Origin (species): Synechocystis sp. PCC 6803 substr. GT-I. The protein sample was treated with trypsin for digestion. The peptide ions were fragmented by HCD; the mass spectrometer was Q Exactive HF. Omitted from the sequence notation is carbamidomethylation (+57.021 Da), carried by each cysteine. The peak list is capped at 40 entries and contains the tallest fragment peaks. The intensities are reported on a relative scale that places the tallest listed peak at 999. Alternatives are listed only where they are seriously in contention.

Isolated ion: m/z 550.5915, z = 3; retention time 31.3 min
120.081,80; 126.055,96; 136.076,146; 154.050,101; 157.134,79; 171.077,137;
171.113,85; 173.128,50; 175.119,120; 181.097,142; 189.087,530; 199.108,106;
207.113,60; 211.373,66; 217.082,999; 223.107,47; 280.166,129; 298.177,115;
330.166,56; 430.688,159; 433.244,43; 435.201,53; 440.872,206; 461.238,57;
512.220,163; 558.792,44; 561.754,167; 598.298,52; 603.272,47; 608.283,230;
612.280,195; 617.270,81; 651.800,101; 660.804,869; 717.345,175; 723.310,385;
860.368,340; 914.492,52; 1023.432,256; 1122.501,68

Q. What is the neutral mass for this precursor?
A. The neutral mass is 1648.753 Da, from (m/z − 1.00728) × 3.

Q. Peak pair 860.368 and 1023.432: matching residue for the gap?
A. Difference 163.064, in line with tyrosine (Y) (residue mass 163.063).

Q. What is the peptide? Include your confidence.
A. SELPTVYHN(deam)SCSVR
P(correct): 99%

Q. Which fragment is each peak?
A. 136.076 = Imm-Y, 171.113 = PT-28 internal, 175.119 = y1, 181.097 = PT-18 internal, 189.087 = a2, 199.108 = PT internal, 217.082 = b2, 280.166 = PTV-18 internal, 298.177 = PTV internal, 330.166 = b3, 430.688 = y7^2, 440.872 = y11^3, 461.238 = PTVY internal, 512.220 = y8^2, 561.754 = y9^2, 598.298 = PTVYH internal, 603.272 = y10-18^2, 608.283 = y5, 612.280 = y10^2, 651.800 = y11-18^2, 660.804 = y11^2, 717.345 = y12^2, 723.310 = y6, 860.368 = y7, 1023.432 = y8, 1122.501 = y9